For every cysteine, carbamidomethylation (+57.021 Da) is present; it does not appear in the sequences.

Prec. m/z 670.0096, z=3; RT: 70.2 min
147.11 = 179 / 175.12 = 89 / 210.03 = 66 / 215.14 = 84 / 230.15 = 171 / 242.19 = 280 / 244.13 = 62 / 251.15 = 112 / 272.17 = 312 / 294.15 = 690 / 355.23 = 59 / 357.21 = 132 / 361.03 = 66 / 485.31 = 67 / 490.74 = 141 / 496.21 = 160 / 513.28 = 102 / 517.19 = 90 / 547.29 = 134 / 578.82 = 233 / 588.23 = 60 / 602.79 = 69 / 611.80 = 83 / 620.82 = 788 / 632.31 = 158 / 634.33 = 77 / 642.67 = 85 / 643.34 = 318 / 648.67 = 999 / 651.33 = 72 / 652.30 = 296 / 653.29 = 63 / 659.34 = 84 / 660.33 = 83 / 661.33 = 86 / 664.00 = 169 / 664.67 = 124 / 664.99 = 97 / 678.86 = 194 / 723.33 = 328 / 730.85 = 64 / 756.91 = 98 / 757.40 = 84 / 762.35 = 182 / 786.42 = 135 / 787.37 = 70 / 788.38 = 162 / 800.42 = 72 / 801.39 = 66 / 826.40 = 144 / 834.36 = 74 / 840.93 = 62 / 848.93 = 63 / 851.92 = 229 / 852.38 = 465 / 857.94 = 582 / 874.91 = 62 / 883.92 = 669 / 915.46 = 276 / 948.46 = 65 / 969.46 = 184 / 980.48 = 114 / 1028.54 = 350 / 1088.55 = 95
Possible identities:
1. LKDKWDELKEAGVSDM[Oxidation]K (0.99)
Modified residues: oxidation on M16 | Chemical formula: C87H142N22O30S | Monoisotopic mass: 2006.9983 Da | Precursor mass error: +4.3 ppm | Protein: Podocalyxin (PODXL, O00592) | Protein's organism: Homo sapiens | Order taken from the database: W5-D6, G12-V13
Peak labels: y1 at 147.11; y2-CH4SO at 230.15; b2 at 242.19; int(KD) at 244.13; y2 at 294.15; b3 at 357.21; b4 at 485.31; y9^2+ at 490.74; y4 at 496.21; y10^2+ at 547.29; b9^2+ at 578.82; y11-H2O^2+ at 602.79; y11^2+ at 611.80; y16^3+ at 632.31; b10-H2O^2+ at 634.33; b10^2+ at 643.34; prec-CH4SO^3+ at 648.67; y6 at 652.30; y7-CH4SO at 659.34; prec-H2O^3+ at 664.00; b11^2+ at 678.86; y7 at 723.33; b13^2+ at 756.91; y13^2+ at 762.35; b6 at 786.42; y8-CH4SO at 788.38; b14^2+ at 800.42; y14^2+ at 826.40; y8-H2O at 834.36; b15-H2O^2+ at 848.93; y15-CH4SO^2+ at 851.92; y8 at 852.38; b15^2+ at 857.94; y15-H2O^2+ at 874.91; y15^2+ at 883.92; b7 at 915.46; y9 at 980.48; b8 at 1028.54

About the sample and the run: In terms of species, the sample is from Homo sapiens. Sample details: material: glioblastoma cell line cells. Precursors were fragmented using HCD.